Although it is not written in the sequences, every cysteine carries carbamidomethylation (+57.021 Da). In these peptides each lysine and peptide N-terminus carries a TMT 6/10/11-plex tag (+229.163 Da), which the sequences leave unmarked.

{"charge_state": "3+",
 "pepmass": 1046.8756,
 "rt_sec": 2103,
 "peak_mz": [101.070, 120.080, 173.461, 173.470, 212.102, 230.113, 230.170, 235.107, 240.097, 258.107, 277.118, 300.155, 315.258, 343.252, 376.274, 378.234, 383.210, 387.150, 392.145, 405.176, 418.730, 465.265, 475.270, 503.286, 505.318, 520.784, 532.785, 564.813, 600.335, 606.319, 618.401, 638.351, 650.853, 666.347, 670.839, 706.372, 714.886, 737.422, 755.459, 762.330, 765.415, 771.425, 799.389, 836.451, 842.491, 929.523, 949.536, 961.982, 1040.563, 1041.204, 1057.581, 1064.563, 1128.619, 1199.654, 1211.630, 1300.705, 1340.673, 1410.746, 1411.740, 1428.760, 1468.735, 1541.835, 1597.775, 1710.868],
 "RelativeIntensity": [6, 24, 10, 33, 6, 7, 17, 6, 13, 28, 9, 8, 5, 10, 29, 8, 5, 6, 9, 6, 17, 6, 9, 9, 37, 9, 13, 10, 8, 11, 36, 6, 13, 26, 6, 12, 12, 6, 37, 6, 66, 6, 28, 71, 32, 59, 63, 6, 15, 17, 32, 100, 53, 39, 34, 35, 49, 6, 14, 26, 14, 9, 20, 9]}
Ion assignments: 101.070: immonium Q, 120.080: immonium F, 212.102: internal QT-H2O, 230.113: internal QT, 230.170: tag ion, 240.097: internal EQ-H2O, 258.107: internal EQ, 277.118: internal FE, 300.155: internal ALD, 315.258: a1, 343.252: b1, 376.274: y1, 378.234: y4++, 387.150: internal EQE, 392.145: internal DFE, 405.176: internal FEQ, 465.265: y6++, 503.286: b2, 505.318: y2, 520.784: y7-NH3++, 564.813: y8++, 600.335: y9++, 618.401: y3, 638.351: a3, 650.853: y10++, 666.347: b3, 706.372: y11-NH3++, 714.886: y11++, 737.422: a4, 755.459: y4, 765.415: b4, 771.425: y12++, 836.451: b5, 842.491: y5, 929.523: y6, 949.536: b6, 1040.563: y7-NH3, 1041.204: precursor-NH3+++, 1057.581: y7, 1064.563: b7, 1128.619: y8, 1199.654: y9, 1211.630: b8, 1300.705: y10, 1340.673: b9, 1410.746: y11-H2O, 1411.740: y11-NH3, 1428.760: y11, 1468.735: b10, 1541.835: y12, 1597.775: b11, 1710.868: b12
Putative IDs:
1. LCYVALDFEQEIQTAAQSSHLEK 99%
Modified residues: only the fixed ones | Backbone bonds with an ion: 22 of 22

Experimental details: Organism: Thermochaetoides thermophila. Recorded for this sample: strain: CGMCC 3.17990; material: mycelium; medium: CCM medium; time: 3 days growth; temperature: 30, 50 and 55 °C mixed in one TMT set; fraction: 2. Protein digestion was performed with trypsin. Instrument used: Q Exactive Plus. Fragmentation used: HCD.